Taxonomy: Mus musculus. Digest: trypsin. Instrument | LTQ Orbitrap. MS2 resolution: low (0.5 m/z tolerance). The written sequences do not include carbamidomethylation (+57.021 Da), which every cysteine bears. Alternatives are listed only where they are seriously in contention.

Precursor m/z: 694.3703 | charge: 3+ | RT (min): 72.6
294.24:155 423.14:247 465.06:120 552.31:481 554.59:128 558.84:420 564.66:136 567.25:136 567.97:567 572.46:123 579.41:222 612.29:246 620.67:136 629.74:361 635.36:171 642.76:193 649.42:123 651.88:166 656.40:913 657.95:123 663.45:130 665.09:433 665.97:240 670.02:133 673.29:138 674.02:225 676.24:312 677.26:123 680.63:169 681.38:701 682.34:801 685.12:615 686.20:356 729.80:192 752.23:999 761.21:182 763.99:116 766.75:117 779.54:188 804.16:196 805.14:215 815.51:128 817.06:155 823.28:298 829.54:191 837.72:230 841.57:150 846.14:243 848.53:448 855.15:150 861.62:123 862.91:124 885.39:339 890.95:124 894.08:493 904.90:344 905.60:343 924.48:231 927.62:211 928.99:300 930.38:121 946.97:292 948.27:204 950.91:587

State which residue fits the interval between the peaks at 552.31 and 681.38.
A gap of 129.07 fits glutamate (E), residue mass 129.04.

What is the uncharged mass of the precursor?
2080.089 Da, from (m/z − 1.00728) × 3.

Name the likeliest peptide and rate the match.
1. YLLSQSSPAPLTAAEEELR(+6)	0.99

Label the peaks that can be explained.
294.24	y2
423.14	y3
552.31	y4
681.38	y5
752.23	y6
823.28	y7
924.48	y8
567.97	y10++
651.88	y12++
579.41	b11++
629.74	b12++
665.09	b13++
950.91	b18++
761.21	b7-H2O
656.40	b13-H2O++
885.39	b17-H2O++